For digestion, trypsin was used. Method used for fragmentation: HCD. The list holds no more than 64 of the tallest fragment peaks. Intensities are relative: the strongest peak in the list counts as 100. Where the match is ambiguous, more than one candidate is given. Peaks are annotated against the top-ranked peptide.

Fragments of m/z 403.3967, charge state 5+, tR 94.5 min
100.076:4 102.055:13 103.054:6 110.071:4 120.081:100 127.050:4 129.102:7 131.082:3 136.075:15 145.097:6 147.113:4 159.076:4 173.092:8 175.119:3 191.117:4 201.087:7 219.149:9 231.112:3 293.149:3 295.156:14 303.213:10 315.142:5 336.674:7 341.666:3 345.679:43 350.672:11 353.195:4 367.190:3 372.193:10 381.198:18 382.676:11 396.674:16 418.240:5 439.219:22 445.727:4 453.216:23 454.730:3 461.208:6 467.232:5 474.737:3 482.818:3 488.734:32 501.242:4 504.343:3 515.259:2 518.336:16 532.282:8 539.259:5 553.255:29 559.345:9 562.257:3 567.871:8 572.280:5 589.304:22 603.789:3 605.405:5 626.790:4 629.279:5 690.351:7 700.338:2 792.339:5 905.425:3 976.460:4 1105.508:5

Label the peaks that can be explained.
E immonium at 102.055, H immonium at 110.071, F immonium at 120.081, y1-H2O at 129.102, TG-CO internal at 131.082, Y immonium at 136.075, AT-CO internal at 145.097, y1 at 147.113, TG internal at 159.076, AT internal at 173.092, AE internal at 201.087, y5^2 at 295.156, y2 at 303.213, b5^2 at 315.142, y6-H2O^2 at 336.674, y6^2 at 345.679, y7-H2O^2 at 372.193, y7^2 at 381.198, b6^2 at 396.674, y3 at 418.240, y8-H2O^2 at 445.727, b7^2 at 453.216, y8^2 at 454.730, b8^2 at 488.734, y4-NH3 at 515.259, y4 at 532.282, b9^2 at 553.255, y5-NH3 at 572.280, y5 at 589.304, b10^2 at 626.790, b5 at 629.279, y6 at 690.351, b6 at 792.339, b7 at 905.425, b8 at 976.460, b9 at 1105.508

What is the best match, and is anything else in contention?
{"GDYHRYLAEFATGNDRK": "almost certain"}